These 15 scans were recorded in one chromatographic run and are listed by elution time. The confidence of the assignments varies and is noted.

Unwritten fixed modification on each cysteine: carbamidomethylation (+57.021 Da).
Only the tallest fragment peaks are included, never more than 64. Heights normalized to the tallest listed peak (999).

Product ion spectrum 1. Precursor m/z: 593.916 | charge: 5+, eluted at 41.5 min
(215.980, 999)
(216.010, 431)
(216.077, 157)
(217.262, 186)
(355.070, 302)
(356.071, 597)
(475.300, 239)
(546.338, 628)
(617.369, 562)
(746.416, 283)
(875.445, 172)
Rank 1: TVIGYGAPTKGGTNAVHGAPLGAEEAAATRK
Match confidence: 60%
Peak assignments: 475.300 [y4], 546.338 [y5], 617.369 [y6], 746.416 [y7], 875.445 [y8]

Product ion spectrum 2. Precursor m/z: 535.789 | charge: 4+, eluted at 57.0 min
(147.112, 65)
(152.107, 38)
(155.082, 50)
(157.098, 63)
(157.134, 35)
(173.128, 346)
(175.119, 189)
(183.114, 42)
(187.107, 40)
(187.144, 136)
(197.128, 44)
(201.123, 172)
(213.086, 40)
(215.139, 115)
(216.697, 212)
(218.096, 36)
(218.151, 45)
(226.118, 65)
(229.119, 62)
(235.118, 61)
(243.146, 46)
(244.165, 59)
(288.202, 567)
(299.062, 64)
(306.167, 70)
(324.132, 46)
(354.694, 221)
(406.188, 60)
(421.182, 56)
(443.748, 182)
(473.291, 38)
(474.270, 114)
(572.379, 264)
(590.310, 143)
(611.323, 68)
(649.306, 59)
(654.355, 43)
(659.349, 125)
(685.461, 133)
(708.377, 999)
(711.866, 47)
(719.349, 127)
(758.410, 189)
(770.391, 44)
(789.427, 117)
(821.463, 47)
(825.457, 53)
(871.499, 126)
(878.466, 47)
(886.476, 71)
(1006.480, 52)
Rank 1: ITVNKKDVEEYIPHADLR
Match confidence: 90%
Explained intensity: 55%; Taxon: Streptococcus mutans
Peak assignments: 175.119 [y1], 288.202 [y2], 474.270 [y4], 611.323 [y5], 306.167 [y5(2+)], 708.377 [y6], 354.694 [y6(2+)], 821.463 [y7], 215.139 [b2], 197.128 [b2-H2O], 187.144 [a2], 173.128 [int(TV-CO)], 183.114 [int(TV-H2O)], 201.123 [int(TV)], 229.119 [int(VE)], 235.118 [int(PH)], 243.146 [int(NK)], 324.132 [int(HAD)], 421.182 [int(PHAD)]

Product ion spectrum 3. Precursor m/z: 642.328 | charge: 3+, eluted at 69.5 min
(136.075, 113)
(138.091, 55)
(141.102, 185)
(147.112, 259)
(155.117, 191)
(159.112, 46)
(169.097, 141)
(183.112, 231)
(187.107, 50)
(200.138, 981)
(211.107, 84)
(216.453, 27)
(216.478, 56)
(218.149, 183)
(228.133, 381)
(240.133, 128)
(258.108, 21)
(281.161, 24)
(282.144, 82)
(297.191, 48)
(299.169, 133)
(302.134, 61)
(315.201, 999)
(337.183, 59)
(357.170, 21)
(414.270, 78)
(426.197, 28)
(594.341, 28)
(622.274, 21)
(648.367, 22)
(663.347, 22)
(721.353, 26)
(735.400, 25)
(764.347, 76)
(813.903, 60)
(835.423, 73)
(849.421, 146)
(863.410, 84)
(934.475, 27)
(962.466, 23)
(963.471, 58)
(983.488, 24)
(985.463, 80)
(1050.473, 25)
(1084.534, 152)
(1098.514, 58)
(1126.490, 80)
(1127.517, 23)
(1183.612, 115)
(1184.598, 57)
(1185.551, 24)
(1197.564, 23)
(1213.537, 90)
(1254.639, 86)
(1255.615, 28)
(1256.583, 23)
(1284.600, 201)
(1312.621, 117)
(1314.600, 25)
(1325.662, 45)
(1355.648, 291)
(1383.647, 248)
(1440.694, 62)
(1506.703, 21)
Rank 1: GLQKSEQREVEEFFAK
Match confidence: 90%
Explained intensity: 27%; Taxon: Streptococcus mutans
Peak assignments: 147.112 [y1], 218.149 [y2], 183.112 [y3(2+)], 813.903 [y13(2+)], 934.475 [y15(2+)], 299.169 [b3], 200.138 [y2-H2O], 281.161 [b3-H2O], 282.144 [b3-NH3]

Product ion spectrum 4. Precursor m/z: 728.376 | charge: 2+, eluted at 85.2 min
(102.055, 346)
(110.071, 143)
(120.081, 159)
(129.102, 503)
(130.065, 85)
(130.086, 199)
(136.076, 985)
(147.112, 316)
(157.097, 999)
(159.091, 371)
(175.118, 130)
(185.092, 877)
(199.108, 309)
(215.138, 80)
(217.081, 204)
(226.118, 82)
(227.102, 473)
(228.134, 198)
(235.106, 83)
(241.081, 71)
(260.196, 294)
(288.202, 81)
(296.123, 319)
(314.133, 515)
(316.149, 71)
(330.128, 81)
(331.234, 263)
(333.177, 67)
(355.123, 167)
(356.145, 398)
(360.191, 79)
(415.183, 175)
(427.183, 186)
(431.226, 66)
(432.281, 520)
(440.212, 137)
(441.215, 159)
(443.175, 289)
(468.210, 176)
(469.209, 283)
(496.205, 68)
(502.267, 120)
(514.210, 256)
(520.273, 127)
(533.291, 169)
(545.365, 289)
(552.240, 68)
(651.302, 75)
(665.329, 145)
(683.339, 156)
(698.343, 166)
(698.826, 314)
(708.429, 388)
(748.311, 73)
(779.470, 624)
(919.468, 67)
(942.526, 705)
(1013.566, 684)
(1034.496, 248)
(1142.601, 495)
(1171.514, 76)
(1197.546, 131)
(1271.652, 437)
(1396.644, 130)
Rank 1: SPEEAYAYLTALK
Match confidence: 90%
Explained intensity: 74%; Taxon: Streptococcus mutans
Peak assignments: 147.112 [y1], 260.196 [y2], 331.234 [y3], 432.281 [y4], 545.365 [y5], 708.429 [y6], 779.470 [y7], 942.526 [y8], 1013.566 [y9], 1142.601 [y10], 1271.652 [y11], 185.092 [b2], 314.133 [b3], 443.175 [b4], 514.210 [b5], 748.311 [b7], 129.102 [y1-H2O], 130.086 [y1-NH3], 296.123 [b3-H2O], 496.205 [b5-H2O], 157.097 [a2], 415.183 [a4], 199.108 [int(PE-CO)], 215.138 [int(LT)], 227.102 [int(PE)], 235.106 [int(AY)], 330.128 [int(EEA)], 356.145 [int(PEE)], 427.183 [int(PEEA)], 469.209 [int(AYAY)], 102.055 [imm. E], 136.076 [imm. Y]

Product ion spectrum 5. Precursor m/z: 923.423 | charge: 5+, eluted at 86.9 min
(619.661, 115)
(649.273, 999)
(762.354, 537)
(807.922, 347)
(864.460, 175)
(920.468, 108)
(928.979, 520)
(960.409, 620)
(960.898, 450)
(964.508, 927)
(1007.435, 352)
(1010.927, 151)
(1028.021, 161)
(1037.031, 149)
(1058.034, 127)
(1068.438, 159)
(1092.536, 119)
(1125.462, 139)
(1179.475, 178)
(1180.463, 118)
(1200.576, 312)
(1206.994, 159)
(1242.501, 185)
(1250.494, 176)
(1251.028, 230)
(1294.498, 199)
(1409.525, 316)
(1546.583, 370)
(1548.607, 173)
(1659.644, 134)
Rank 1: GIHKNDKAANDHLSILEAWSYNDTPYLHDDGDNMINMDNR
Match confidence: 90%
Explained intensity: 77%; Taxon: Streptococcus mutans
Peak assignments: 649.273 [y5], 762.354 [y6], 1007.435 [y8], 1179.475 [y10], 1294.498 [y11], 1409.525 [y12], 1546.583 [y13], 960.409 [y16(2+)], 1010.927 [y17(2+)], 1068.438 [y18(2+)], 1125.462 [y19(2+)], 1206.994 [y20(2+)], 1250.494 [y21(2+)], 864.460 [b8], 807.922 [b15(2+)], 928.979 [b17(2+)], 619.661 [b17(3+)], 964.508 [b18(2+)], 920.468 [b17-NH3(2+)], 1092.536 [b20-NH3(2+)]

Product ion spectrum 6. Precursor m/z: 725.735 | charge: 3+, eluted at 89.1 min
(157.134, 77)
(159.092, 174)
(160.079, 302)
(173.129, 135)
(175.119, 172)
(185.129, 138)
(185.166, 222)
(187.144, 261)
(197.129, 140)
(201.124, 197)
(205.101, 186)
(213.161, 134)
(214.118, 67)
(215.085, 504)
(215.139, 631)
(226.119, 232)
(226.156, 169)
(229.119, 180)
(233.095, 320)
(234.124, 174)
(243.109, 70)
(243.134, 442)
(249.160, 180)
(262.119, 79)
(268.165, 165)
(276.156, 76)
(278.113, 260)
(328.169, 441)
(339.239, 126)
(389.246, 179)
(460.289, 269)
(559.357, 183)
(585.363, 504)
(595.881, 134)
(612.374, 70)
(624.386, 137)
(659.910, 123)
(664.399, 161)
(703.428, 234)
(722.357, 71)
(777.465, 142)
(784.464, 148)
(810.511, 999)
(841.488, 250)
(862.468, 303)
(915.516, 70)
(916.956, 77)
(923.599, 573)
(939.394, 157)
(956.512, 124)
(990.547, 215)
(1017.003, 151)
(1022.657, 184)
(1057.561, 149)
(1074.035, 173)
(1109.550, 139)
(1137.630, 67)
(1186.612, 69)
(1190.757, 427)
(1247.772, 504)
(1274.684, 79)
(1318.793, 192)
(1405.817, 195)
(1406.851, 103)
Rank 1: MTIYNFSAGPAVLPKPVLEK
Match confidence: 99%
Explained intensity: 64%; Taxon: Streptococcus mutans
Peak assignments: 276.156 [y2], 389.246 [y3], 585.363 [y5], 810.511 [y7], 923.599 [y8], 1022.657 [y9], 1190.757 [y11], 595.881 [y11(2+)], 1247.772 [y12], 624.386 [y12(2+)], 1318.793 [y13], 659.910 [y13(2+)], 703.428 [y14(2+)], 915.516 [y17(2+)], 233.095 [b2], 215.085 [b2-H2O], 328.169 [b3-H2O], 205.101 [a2], 185.166 [int(VL-CO)], 187.144 [int(TI-CO)], 197.129 [int(PV)], 213.161 [int(VL)], 215.139 [int(TI)], 226.119 [int(AGP)], 226.156 [int(PK)], 234.124 [int(NF-CO)], 243.134 [int(LE)], 262.119 [int(NF)], 268.165 [int(PAV)], 278.113 [int(YN)], 339.239 [int(LPK)]

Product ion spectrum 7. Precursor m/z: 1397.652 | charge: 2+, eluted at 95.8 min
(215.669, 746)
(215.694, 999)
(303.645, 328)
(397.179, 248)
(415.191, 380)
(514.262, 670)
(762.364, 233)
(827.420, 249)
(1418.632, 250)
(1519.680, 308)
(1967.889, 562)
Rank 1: GNKDVVDVFEATTAYMQYNQTGTNK
Match confidence: 90%
Explained intensity: 58%; Taxon: Streptococcus mutans
Peak assignments: 762.364 [y7], 1418.632 [y12], 1519.680 [y13], 1967.889 [y17], 415.191 [b4], 514.262 [b5], 827.420 [b8], 397.179 [b4-H2O]

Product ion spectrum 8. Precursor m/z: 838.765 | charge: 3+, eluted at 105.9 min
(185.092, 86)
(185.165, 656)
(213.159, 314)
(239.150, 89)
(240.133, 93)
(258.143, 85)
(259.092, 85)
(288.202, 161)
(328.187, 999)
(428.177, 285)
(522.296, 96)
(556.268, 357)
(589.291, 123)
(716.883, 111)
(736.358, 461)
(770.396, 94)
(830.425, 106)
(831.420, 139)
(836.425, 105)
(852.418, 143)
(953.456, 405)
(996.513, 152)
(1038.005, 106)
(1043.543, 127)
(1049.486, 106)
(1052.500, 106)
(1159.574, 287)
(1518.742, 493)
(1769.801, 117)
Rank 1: VIDLPSDQKPYVYFIFAQDQK
Match confidence: 90%
Explained intensity: 59%
Peak assignments: 589.291 [y5], 736.358 [y6], 996.513 [y8], 1159.574 [y9], 213.159 [b2], 328.187 [b3], 258.143 [y2-NH3], 185.165 [a2], 185.092 [int(PS)], 428.177 [int(PSDQ)], 556.268 [int(PSDQK)]

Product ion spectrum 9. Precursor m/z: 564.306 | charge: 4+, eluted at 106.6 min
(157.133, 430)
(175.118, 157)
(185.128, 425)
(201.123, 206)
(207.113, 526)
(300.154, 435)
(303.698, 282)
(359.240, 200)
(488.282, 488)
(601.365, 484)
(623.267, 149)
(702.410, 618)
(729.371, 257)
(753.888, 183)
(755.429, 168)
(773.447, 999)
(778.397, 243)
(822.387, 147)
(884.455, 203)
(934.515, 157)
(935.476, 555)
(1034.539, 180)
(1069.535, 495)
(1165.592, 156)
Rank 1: SFTGHLLGAAGGVEAIATIEAIR
Match confidence: 90%
Explained intensity: 69%; Taxon: Streptococcus mutans
Peak assignments: 175.118 [y1], 359.240 [y3], 488.282 [y4], 601.365 [y5], 702.410 [y6], 773.447 [y7], 884.455 [b9], 1069.535 [b12], 755.429 [y7-H2O], 207.113 [a2], 157.133 [int(AI-CO)], 185.128 [int(AI)], 300.154 [int(VEA)]

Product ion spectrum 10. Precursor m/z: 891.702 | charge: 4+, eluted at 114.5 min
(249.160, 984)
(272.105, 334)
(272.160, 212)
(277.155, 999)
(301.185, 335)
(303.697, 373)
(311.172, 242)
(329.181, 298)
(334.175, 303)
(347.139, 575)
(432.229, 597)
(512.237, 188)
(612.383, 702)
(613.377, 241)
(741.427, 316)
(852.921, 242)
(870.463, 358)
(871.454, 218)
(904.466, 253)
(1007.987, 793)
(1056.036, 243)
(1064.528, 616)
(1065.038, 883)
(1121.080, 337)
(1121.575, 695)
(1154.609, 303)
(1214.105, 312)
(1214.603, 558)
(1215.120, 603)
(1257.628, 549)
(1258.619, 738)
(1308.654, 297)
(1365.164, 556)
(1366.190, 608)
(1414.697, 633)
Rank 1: MSAGIYIVNTSWLIEQMEKENQKEEPINLR
Match confidence: 90%
Explained intensity: 55%; Taxon: Streptococcus mutans
Peak assignments: 612.383 [y5], 741.427 [y6], 870.463 [y7], 1007.987 [y16(2+)], 1064.528 [y17(2+)], 1121.080 [y18(2+)], 1214.105 [y19(2+)], 1257.628 [y20(2+)], 1365.164 [y22(2+)], 1414.697 [y23(2+)], 347.139 [b4], 1056.036 [y17-NH3(2+)], 272.105 [b3-H2O], 329.181 [int(SAGI)], 334.175 [int(GIY)], 1065.038 [y17(2+) 13C], 1121.575 [y18(2+) 13C], 1214.603 [y19(2+) 13C]

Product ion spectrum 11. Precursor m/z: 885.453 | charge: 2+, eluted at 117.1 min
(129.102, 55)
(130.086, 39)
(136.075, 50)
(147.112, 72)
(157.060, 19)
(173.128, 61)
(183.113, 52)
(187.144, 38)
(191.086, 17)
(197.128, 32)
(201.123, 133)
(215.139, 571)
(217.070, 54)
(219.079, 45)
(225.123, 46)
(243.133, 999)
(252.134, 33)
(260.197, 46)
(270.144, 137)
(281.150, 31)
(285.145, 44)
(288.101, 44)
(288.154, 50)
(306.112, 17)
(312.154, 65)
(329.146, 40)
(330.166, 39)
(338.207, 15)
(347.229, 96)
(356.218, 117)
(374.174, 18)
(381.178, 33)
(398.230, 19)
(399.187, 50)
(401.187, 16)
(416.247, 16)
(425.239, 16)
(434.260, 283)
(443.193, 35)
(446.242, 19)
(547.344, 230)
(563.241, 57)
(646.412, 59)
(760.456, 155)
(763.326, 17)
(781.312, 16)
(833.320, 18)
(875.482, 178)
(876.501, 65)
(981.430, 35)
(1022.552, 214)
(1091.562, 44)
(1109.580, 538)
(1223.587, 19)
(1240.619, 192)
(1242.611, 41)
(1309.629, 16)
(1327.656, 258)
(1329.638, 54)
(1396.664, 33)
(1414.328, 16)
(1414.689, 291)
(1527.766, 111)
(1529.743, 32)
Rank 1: LELSSMSFDNVLSSLK
Match confidence: 99%
Explained intensity: 86%; Taxon: Streptococcus mutans
Peak assignments: 147.112 [y1], 260.197 [y2], 347.229 [y3], 434.260 [y4], 547.344 [y5], 646.412 [y6], 760.456 [y7], 875.482 [y8], 1022.552 [y9], 1109.580 [y10], 1240.619 [y11], 1327.656 [y12], 1414.689 [y13], 1527.766 [y14], 243.133 [b2], 356.218 [b3], 129.102 [y1-H2O], 130.086 [y1-NH3], 416.247 [y4-H2O], 1091.562 [y10-H2O], 1223.587 [y11-NH3], 1396.664 [y13-H2O], 225.123 [b2-H2O], 338.207 [b3-H2O], 425.239 [b4-H2O], 215.139 [a2], 173.128 [int(LS-CO)], 183.113 [int(LS-H2O)], 191.086 [int(SM-CO)], 201.123 [int(LS)], 219.079 [int(SM)], 270.144 [int(LSS-H2O)], 288.101 [int(SSM-H2O)], 288.154 [int(LSS)], 306.112 [int(SSM)], 312.154 [int(ELS-H2O)], 329.146 [int(DNV)], 330.166 [int(ELS)]

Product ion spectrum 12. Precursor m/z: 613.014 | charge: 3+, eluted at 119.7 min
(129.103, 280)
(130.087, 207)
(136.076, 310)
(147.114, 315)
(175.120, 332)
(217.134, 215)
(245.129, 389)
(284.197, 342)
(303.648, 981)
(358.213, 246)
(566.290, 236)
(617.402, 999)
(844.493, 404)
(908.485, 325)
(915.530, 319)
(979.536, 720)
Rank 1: IGLLGFGTVASGM[+15.9949]PFLLK
Match confidence: 90%
Explained intensity: 72%; Taxon: Streptococcus mutans
Peak assignments: 147.114 [y1], 617.402 [y5], 908.485 [y8], 979.536 [y9], 284.197 [b3], 129.103 [y1-H2O], 130.087 [y1-NH3], 844.493 [y8-CH4SO], 915.530 [y9-CH4SO], 217.134 [int(PF-CO)], 245.129 [int(PF)], 358.213 [int(PFL)]

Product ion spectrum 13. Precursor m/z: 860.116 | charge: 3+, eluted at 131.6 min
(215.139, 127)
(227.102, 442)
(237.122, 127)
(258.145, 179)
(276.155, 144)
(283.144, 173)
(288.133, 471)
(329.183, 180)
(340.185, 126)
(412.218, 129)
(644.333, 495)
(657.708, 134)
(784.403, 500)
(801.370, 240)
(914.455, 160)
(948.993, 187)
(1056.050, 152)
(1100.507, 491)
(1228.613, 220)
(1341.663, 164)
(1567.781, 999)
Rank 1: ASFYTIASGLPELKDAISQYFEK
Match confidence: 90%
Explained intensity: 70%; Taxon: Streptococcus mutans
Peak assignments: 276.155 [y2], 801.370 [y6], 914.455 [y7], 1100.507 [y9], 1228.613 [y10], 1567.781 [y13], 784.403 [y13(2+)], 258.145 [y2-H2O], 288.133 [b3-H2O], 215.139 [int(TI)], 227.102 [int(PE)], 340.185 [int(LPE)]

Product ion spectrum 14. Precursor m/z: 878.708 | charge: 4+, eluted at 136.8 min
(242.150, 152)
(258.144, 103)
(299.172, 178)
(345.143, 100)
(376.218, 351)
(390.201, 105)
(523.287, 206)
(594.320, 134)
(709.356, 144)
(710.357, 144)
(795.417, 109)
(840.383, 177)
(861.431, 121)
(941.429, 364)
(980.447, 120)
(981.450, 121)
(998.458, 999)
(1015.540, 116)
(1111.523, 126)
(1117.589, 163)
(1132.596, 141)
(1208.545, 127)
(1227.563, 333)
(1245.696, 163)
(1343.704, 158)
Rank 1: LTNDTALKQFLSEQLLGLQTADIGTMDAFTQK
Match confidence: 90%
Explained intensity: 72%; Taxon: Streptococcus mutans
Peak assignments: 376.218 [y3], 523.287 [y4], 594.320 [y5], 709.356 [y6], 840.383 [y7], 941.429 [y8], 998.458 [y9], 1132.596 [b10], 1245.696 [b11], 795.417 [b14(2+)], 258.144 [y2-NH3], 980.447 [y9-H2O], 981.450 [y9-NH3], 1208.545 [y11-H2O], 242.150 [int(QL)], 299.172 [int(GLQ)]

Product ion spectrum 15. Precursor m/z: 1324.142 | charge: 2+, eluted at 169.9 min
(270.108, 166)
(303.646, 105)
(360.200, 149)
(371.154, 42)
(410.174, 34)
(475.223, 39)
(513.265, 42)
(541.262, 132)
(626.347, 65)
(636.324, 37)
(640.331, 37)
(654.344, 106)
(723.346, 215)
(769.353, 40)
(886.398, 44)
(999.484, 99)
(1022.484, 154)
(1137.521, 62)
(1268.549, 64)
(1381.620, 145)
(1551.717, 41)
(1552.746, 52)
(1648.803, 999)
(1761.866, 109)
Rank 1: VMDPGDTGLLPGILMDIADFTDANR
Match confidence: 90%
Explained intensity: 83%; Taxon: Streptococcus mutans
Peak assignments: 360.200 [y3], 475.223 [y4], 723.346 [y6], 1022.484 [y9], 1137.521 [y10], 1268.549 [y11], 1381.620 [y12], 1551.717 [y14], 1648.803 [y15], 1761.866 [y16], 886.398 [b9], 999.484 [b10], 270.108 [int(DPG)], 371.154 [int(PGDT)], 541.262 [int(PGDTGL)]

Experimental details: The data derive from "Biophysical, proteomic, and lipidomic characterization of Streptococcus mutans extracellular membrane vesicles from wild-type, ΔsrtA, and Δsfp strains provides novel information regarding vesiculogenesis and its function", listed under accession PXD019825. The sample was obtained from Streptococcus mutans serotype C. Streptococcus mutans wild type and deletion mutants of sortase A and the 4'-phosphopantetheinyl transferase Sfp were compared. These runs are the proteomes of cytoplasmic membrane preparations from each strain. The design tests how the gene deletions change the membrane proteome. Conditions of this sample: material: cytoplasmic membrane; medium: Terleckyj defined medium; genotype: srtA deletion. The protein sample was treated with trypsin for digestion. Analysis was carried out on Q Exactive HF.